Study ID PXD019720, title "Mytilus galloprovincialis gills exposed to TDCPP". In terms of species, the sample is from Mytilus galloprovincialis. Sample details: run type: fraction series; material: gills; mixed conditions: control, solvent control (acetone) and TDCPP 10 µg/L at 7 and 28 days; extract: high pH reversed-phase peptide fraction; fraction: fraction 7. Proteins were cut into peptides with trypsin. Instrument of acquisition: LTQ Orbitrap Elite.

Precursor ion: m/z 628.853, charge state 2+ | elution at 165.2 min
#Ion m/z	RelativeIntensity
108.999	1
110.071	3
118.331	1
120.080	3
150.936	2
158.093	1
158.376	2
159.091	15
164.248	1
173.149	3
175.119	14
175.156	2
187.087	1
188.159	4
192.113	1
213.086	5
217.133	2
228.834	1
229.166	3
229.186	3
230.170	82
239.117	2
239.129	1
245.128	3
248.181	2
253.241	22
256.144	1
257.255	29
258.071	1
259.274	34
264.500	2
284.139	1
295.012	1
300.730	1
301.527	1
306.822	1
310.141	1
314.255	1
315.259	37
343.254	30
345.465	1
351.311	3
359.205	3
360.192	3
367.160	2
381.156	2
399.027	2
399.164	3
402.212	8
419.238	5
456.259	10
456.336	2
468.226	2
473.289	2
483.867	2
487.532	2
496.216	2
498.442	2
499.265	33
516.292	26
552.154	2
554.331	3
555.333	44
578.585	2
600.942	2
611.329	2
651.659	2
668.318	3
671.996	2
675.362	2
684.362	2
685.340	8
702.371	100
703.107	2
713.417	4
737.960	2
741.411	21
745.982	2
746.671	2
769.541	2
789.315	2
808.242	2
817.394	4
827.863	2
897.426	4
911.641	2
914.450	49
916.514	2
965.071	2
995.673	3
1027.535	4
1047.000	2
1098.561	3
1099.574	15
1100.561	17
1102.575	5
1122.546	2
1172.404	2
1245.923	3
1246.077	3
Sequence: (tmt)-IPDWPPFR
Estimated confidence: almost certain, 99%
PTMs: a TMT 6/10/11-plex tag on the N-terminus; Formula: C59[13C]4H90N13[15N]O13; Monoisotopic mass: 1255.6916 Da; Share of listed intensity explained: 65%; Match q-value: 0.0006; From protein: Collagen, type VI, alpha (MGAL_10B022863, A0A8B6H779); Position in protein: 5324-5331; Taxon: Mytilus galloprovincialis; Order taken from the database: P6-F7
Annotated peaks: [(120.080, "imm F"), (158.093, "y1-NH3"), (159.091, "imm W"), (175.119, "y1"), (213.086, "internal PD"), (217.133, "internal PF-CO"), (230.170, "cleaved tag"), (245.128, "internal PF"), (256.144, "internal WP-CO"), (284.139, "internal WP"), (315.259, "a1"), (343.254, "b1"), (399.164, "internal PDW"), (402.212, "y3-NH3"), (419.238, "y3"), (496.216, "internal PDWP"), (499.265, "y4-NH3"), (516.292, "y4"), (555.333, "b3"), (685.340, "y5-NH3"), (702.371, "y5"), (713.417, "a4"), (741.411, "b4"), (817.394, "y6"), (897.426, "y7-NH3"), (914.450, "y7")]